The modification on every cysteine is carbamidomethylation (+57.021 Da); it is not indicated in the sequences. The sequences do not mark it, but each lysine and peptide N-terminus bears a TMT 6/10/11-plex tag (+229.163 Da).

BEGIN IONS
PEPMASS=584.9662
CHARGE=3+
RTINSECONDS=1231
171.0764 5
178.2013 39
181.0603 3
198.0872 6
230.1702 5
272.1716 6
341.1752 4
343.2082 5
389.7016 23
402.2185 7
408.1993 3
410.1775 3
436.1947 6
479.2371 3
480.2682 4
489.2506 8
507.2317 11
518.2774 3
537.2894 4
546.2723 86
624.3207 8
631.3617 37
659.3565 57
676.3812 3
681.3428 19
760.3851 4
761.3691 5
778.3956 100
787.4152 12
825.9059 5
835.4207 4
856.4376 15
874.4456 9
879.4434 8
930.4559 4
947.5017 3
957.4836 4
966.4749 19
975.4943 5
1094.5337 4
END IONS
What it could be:
- GDSGIQSTPGSGHAPR [99%]
PTMs: only the fixed ones
Theoretical neutral mass: 1751.8754 Da
From protein: Palmitoyltransferase ZDHHC5 (Zdhhc5, Q8VDZ4)
Protein positions: 567-582
Organism: Mus musculus
Measured neutral mass: 1751.877 Da
Termini: one end was not made by the enzyme
Order taken from the database: G1-D2, P15-R16
Marked peaks: 230.1702 (intact tag) | 272.1716 (y2) | 341.1752 (y7 2+) | 343.2082 (y3) | 389.7016 (y8 2+) | 402.2185 (b2) | 436.1947 (internal PGSGH) | 480.2682 (y4) | 489.2506 (b3) | 507.2317 (internal PGSGHA) | 518.2774 (a4) | 537.2894 (y5) | 546.2723 (b4) | 624.3207 (y6) | 631.3617 (a5) | 659.3565 (b5) | 681.3428 (y7) | 760.3851 (y8-H2O) | 761.3691 (y8-NH3) | 778.3956 (y8) | 787.4152 (b6) | 856.4376 (b7-H2O) | 874.4456 (b7) | 879.4434 (y9) | 947.5017 (a8) | 957.4836 (b8-H2O) | 966.4749 (y10) | 975.4943 (b8) | 1094.5337 (y11)

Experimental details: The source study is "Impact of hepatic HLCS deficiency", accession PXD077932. The sample was sourced from Mus musculus. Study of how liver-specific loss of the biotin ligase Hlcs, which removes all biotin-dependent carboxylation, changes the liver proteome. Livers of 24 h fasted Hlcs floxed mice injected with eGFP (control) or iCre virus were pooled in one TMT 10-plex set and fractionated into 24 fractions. Conditions of this sample: run type: fraction series; material: liver; genotype: Hlcs floxed; time: 24 h fasted; tmt mix: eGFP-injected control and iCre-injected Hlcs liver knockout; fraction: 5. Digestion enzyme: trypsin. Instrument: Orbitrap Fusion Lumos, HCD.